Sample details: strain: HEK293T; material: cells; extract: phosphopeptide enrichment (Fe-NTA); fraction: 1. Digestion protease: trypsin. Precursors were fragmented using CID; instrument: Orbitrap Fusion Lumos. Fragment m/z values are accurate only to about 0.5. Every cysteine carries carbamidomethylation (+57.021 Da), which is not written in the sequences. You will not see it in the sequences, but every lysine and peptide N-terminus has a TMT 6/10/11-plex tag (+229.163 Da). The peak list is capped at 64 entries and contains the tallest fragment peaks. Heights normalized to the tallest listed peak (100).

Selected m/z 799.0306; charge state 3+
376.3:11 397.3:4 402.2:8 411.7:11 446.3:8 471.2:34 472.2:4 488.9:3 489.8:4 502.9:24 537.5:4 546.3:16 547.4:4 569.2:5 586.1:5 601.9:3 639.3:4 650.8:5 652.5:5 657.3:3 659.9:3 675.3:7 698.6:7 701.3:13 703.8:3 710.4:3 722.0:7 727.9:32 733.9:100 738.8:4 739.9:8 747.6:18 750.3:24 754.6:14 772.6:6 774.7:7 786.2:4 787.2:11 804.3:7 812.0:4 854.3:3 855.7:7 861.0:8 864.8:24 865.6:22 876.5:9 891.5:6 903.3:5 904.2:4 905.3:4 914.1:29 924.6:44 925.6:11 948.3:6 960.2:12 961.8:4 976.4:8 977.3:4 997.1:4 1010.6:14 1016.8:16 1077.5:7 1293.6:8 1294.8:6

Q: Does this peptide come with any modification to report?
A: Yes: phosphorylation on S3 and phosphorylation on S6.

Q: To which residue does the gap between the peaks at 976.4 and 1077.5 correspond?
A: The gap is 101.1, which matches threonine (T), residue mass 101.0.

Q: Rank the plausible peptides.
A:
1) GDS(ph)PRS(ph)ISETGDEEGLK, 0.95

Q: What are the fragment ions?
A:
y1	376.3
b2	402.2
b5(2+)	411.7
b6-98(2+)	446.3
b3-98 or y2-18	471.2
b7-98(2+)	502.9
y3	546.3
y3 isotope	547.4
b3	569.2
y4-18	657.3
y4	675.3
b10-18(2+)	701.3
b10(2+)	710.4
b12-98(2+)	747.6
y12(2+) or b12-18(2+)	787.2
b13-98(2+)	812.0
b13(2+)	861.0
b14-98(2+)	876.5
y14(2+)	914.1
y7	976.4
y7 isotope	977.3
b16(2+)	1010.6
y8	1077.5
y10	1293.6

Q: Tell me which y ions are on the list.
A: y1, y3, y4, y7, y8, y10 and y14.

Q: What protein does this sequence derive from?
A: Bromodomain and PHD finger-containing protein 3 (BRPF3, Q9ULD4), residues 398 to 414.

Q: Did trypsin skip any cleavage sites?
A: 1: after R5.